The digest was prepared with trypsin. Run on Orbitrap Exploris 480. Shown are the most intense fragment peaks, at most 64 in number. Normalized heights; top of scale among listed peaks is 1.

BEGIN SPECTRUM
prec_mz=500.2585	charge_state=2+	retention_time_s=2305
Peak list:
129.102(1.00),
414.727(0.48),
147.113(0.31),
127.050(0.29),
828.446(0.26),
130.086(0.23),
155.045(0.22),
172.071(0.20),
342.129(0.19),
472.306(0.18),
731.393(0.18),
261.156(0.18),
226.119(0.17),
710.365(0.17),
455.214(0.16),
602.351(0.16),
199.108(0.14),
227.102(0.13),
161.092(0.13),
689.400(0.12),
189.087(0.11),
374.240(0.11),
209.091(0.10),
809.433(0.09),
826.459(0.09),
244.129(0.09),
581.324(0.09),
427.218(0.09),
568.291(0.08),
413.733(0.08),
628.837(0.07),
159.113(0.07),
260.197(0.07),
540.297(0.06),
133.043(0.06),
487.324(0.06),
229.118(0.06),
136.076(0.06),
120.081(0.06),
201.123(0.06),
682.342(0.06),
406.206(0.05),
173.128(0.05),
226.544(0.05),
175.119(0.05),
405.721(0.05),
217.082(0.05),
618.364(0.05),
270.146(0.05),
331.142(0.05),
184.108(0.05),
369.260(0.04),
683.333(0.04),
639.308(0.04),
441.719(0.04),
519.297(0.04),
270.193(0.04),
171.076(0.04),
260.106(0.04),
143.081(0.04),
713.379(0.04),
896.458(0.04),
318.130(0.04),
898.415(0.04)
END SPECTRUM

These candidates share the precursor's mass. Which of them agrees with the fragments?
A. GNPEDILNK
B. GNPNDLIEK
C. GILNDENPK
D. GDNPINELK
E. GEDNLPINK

A fits best.

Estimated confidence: very high
Ion assignments: 129.102 y1-H2O | 414.727 y7^2 | 147.113 y1 | 828.446 y7 | 130.086 y1-NH3 | 155.045 b2-NH3 | 172.071 b2 | 342.129 internal-PED | 731.393 y6 | 261.156 y2 | 455.214 internal-PEDI | 602.351 y5 | 374.240 y3 | 244.129 y2-NH3 | 487.324 y4 | 682.342 internal-PEDILN | 405.721 y7-H2O^2 | 713.379 y6-H2O
Probably mixed in: DKTDTLHAVC[Carbamidomethyl]VLK (3+, m/z 500.60): 260.197 y2 | 519.297 y4 | 618.364 y5 | 689.400 y6 | 826.459 y7